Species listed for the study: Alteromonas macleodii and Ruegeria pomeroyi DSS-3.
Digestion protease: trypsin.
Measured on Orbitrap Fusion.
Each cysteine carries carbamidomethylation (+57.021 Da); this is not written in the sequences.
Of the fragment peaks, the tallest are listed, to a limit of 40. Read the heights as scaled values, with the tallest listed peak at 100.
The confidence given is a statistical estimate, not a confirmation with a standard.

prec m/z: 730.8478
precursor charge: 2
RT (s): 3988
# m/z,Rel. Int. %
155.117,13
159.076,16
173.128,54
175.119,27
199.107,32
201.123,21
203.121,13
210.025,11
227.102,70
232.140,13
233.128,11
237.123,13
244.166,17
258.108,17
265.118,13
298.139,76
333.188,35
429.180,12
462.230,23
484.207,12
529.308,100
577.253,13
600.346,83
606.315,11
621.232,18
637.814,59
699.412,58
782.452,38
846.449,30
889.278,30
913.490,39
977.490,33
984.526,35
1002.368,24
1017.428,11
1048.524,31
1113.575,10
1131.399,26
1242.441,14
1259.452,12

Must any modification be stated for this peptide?
Yes; oxidation on M7.

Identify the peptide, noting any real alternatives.
DAPEAMM[Oxidation]VAPVTGR 98%

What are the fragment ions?
529.308 -> y5+ | 600.346 -> y6+ | 298.139 -> int(APE) | 227.102 -> int(PE) | 637.814 -> y12++ | 699.412 -> y7+ | 173.128 -> int(VT-CO) | 913.490 -> y9-CH4SO+ | 782.452 -> y8-CH4SO+ | 333.188 -> y3+ | 984.526 -> y10-CH4SO+ | 977.490 -> y9+ | 199.107 -> int(PE-CO) | 1048.524 -> y10+ | 846.449 -> y8+ | 175.119 -> y1+ | 201.123 -> int(VT) | 159.076 -> a2+ | 232.140 -> y2+ | 484.207 -> b5+ | 429.180 -> int(PEAM) | 1113.575 -> y11-CH4SO+

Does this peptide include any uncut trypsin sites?
It has none.

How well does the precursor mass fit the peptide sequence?
With a calculated m/z of 730.8472, the error comes to +0.8 ppm.